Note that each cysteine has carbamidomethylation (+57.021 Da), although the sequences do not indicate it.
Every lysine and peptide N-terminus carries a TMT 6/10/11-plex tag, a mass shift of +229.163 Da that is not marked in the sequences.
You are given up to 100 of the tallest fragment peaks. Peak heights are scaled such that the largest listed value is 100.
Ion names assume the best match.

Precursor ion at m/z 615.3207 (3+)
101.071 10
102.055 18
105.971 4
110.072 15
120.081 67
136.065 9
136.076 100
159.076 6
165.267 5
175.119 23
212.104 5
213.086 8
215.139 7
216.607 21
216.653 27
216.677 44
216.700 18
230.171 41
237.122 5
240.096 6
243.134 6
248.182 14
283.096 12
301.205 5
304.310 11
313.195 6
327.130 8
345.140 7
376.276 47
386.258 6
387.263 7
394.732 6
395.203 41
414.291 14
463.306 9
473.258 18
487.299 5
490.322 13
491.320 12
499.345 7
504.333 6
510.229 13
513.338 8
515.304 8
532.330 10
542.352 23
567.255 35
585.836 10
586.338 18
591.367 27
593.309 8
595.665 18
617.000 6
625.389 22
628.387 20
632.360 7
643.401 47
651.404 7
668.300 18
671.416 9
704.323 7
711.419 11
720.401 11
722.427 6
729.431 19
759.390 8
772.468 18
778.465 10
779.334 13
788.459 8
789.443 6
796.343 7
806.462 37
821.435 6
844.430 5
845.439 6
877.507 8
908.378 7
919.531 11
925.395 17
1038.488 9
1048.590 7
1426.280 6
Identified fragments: 175.119: y1, 395.203: y3, 510.229: y4, 567.255: y5, 668.300: y6, 925.395: y8, 1038.488: y9, 301.205: b1, 414.291: b2, 542.352: b3, 643.401: b4, 806.462: b5, 919.531: b6, 1048.590: b7, 779.334: y7-NH3, 908.378: y8-NH3, 625.389: b4-H2O, 788.459: b5-H2O, 789.443: b5-NH3, 778.465: a5, 101.071: Imm-Q, 102.055: Imm-E, 136.076: Imm-Y, 230.171: cleaved tag
Possible sequences:
1) AIQTYLEQTGN(deam)GYR (confidence 0.99)
Monoisotopic mass: 1842.9315 Da; Matched intensity: 43%; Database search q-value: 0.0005; Source protein: Poly [ADP-ribose] polymerase (Parp3, A0A8I5ZLL0); Taxon: Rattus norvegicus; Order not shown by the fragments: G12-Y13

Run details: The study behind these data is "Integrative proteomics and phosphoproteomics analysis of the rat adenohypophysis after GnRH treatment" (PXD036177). Species of origin: Rattus norvegicus. Conditions of this sample: material: adenohypophysis; multiplexed conditions: negative control and GnRH (gonadorelin) treated. Digestion protease: trypsin. For these measurements the instrument was Q Exactive HF and fragmentation was done by HCD.